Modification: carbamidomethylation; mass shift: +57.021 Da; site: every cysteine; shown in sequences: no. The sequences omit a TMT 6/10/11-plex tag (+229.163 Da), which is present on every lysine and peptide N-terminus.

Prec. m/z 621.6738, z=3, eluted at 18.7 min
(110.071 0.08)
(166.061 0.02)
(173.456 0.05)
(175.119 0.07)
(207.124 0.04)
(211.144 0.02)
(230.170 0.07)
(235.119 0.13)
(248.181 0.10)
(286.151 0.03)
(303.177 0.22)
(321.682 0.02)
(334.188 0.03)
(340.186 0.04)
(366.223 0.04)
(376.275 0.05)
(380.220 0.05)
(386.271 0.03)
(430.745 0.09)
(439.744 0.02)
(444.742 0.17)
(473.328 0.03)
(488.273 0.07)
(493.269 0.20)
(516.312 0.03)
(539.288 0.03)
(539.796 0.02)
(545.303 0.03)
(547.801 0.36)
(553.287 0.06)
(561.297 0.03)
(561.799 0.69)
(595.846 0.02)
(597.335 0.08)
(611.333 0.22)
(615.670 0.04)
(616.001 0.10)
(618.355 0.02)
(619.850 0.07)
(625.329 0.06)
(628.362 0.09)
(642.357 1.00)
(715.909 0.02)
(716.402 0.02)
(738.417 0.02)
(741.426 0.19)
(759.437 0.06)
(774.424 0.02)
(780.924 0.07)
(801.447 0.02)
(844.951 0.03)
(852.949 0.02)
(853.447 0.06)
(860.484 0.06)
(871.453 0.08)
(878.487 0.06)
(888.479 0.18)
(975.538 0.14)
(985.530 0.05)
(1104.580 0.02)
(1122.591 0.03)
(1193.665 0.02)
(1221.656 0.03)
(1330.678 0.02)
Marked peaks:
| m/z | ion |
|---|---|
| 175.119 | y1 +R |
| 303.177 | y2 +Q |
| 545.303 | y4 +LE |
| 642.357 | y5 +P |
| 321.682 | y5^2 |
| 741.426 | y6 +V |
| 878.487 | y7 +H |
| 439.744 | y7^2 |
| 975.538 | y8 +P |
| 488.273 | y8^2 |
| 1104.580 | y9 +E |
| 1330.678 | y11 +PE |
| 386.271 | b1 +R |
| 759.437 | b4 +FPE |
| 380.220 | b4^2 |
| 888.479 | b5 +E |
| 444.742 | b5^2 |
| 985.530 | b6 +P |
| 493.269 | b6^2 |
| 1122.591 | b7 +H |
| 561.799 | b7^2 |
| 1221.656 | b8 +V |
| 611.333 | b8^2 |
| 716.402 | b10^2 +PL |
| 780.924 | b11^2 +E |
| 844.951 | b12^2 +Q |
| 286.151 | y2-17 |
| 625.329 | y5-17 |
| 430.745 | y7-18^2 |
| 516.312 | b2-17 |
| 871.453 | b5-17 |
| 553.287 | b7-17^2 |
| 860.484 | a5 |
| 1193.665 | a8 |
| 615.670 | p-18^3 |
| 616.001 | p-17^3 |
| 207.124 | int(PH-28) |
| 211.144 | int(PL) |
| 235.119 | int(PH) |
| 334.188 | int(PHV) |
| 340.186 | int(PLE) |
| 110.071 | H immonium |
| 230.170 | cleaved tag |
Rank 1: RFPEEPHVPLEQR
Confidence: very strong
Precursor mass error: -0.3 ppm | Intensity explained: 80% | Protein: 5'(3')-deoxyribonucleotidase, cytosolic type (NT5C, Q8TCD5) | Organism: Homo sapiens | Measured neutral mass: 1862.000 Da | Order taken from the database: P3-E4

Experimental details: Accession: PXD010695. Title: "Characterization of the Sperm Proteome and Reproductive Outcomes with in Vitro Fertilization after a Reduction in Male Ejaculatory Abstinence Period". The biological material was derived from Homo sapiens. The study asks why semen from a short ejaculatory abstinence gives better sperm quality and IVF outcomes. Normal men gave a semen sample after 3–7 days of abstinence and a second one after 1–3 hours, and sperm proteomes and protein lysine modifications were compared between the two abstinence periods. Sample conditions: material: sperm from semen; clinical group: normal. Protease used: trypsin. Fragment spectra were generated by HCD and measured on Orbitrap Fusion.